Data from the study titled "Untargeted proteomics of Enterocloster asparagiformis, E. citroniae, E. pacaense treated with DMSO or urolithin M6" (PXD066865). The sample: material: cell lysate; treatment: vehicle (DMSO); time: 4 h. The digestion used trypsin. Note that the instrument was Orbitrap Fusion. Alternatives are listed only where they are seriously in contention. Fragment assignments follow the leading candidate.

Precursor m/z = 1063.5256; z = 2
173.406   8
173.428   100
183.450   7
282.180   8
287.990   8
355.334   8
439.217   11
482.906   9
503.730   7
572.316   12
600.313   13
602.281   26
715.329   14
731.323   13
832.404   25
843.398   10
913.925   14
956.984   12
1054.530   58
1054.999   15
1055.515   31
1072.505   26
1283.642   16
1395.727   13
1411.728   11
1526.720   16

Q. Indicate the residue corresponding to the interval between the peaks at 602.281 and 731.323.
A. Difference 129.042, in line with glutamate (E) (residue mass 129.043).

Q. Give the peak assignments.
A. y3 (439.217), y4 (602.281), y5 (731.323), y8 (1054.530), y10 (1283.642), y11 (1411.728), y12 (1526.720), y13^2 (832.404), y14^2 (913.925), b5 (600.313), b6 (715.329), b7 (843.398), b9 (1072.505), b12 (1395.727), b3-H2O (282.180), a5 (572.316), p-NH3^2 (1054.999)

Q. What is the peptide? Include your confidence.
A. LSVYHDQTQPLIEYYEK 0.99

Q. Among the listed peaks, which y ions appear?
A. y3, y4, y5, y8, y10, y11, y12, y13 and y14.

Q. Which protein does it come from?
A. Adenylate kinase (adk, C0CVG6, [Clostridium] asparagiforme), residues 194 to 210.

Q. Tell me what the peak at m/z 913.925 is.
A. Ion y14^2 is the peak at m/z 913.925: the last 14 residues (YHDQTQPLIEYYEK), charge 2+.

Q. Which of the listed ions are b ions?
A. b5, b6, b7, b9 and b12.